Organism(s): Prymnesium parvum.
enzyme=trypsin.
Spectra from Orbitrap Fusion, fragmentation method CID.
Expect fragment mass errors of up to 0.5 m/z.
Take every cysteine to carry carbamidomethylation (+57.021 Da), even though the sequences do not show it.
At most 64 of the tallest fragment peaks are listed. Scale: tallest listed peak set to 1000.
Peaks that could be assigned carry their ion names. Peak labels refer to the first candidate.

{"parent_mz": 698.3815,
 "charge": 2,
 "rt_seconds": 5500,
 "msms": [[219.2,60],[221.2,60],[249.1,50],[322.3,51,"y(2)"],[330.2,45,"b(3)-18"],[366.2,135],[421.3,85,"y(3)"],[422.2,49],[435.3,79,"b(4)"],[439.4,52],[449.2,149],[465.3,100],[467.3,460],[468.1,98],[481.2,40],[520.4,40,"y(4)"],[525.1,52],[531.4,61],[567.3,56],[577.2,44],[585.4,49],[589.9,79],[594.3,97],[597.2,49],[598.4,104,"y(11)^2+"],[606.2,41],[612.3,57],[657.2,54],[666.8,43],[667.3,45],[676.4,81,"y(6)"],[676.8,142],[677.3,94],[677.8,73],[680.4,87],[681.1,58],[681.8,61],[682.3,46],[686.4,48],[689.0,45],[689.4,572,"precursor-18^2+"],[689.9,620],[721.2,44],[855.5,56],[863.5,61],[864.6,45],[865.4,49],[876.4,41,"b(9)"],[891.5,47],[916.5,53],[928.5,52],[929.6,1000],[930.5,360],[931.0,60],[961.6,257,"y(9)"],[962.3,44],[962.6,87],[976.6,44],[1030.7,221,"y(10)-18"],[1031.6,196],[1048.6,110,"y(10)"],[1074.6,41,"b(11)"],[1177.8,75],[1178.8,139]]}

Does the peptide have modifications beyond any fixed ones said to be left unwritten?
The answer is no.

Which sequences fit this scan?
VTFSPTSGVVVFR
Certainty: 0.99

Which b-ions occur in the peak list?
b4, b9 and b11.

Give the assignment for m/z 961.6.
m/z 961.6 corresponds to y(9), i.e. the last 9 residues (PTSGVVVFR), charge 1+.

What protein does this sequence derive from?
K Homology domain-containing protein (AB1Y20_003563, A0AB34J7B5), residues 731 to 743.